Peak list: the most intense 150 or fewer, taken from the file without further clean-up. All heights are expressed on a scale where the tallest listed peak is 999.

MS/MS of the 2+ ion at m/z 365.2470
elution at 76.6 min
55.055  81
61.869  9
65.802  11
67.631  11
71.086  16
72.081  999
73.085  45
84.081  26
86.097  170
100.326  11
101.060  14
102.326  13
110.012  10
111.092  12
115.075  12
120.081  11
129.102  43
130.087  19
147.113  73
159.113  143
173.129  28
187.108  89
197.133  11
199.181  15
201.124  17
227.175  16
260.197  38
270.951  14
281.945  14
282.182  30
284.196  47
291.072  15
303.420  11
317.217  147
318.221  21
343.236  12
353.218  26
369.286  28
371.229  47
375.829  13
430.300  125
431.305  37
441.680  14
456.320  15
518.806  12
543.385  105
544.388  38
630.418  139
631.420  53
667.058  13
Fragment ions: 147.113 is y1, 260.197 is y2, 317.217 is y3, 430.300 is y4, 543.385 is y5, 630.418 is y6, 187.108 is b2, 129.102 is y1-H2O, 130.087 is y1-NH3, 282.182 is b3-H2O, 159.113 is a2, 173.129 is internal SL-CO, 199.181 is internal LL-CO, 201.124 is internal SL, 227.175 is internal LL, 284.196 is internal LLG, 371.229 is internal SLLG, 72.081 is immonium V, 84.081 is immonium K-NH3, 86.097 is immonium L/I, 73.085 is immonium V M+1, 318.221 is y3 M+1, 431.305 is y4 M+1, 544.388 is y5 M+1, 631.420 is y6 M+1
Candidate sequences:
- VSLLGLK (99%)
Mods: none
Elemental formula: C34H64N8O9
Precursor error: -0.2 ppm
Bonds covered: 6 of 6
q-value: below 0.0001
Order not fixed by the main ion series: none

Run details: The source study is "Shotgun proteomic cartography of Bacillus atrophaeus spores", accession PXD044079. The sample originates from Bacillus atrophaeus ATCC 9372. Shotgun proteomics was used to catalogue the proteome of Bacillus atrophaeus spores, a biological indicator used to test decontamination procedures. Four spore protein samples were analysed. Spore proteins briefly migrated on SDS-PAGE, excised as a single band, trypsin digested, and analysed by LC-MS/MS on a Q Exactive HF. Conditions of this sample: strain: ATCC 9372; material: spores; extract: SDS-PAGE single band, trypsin digest. enzyme=trypsin. Acquisition was done on Q Exactive HF.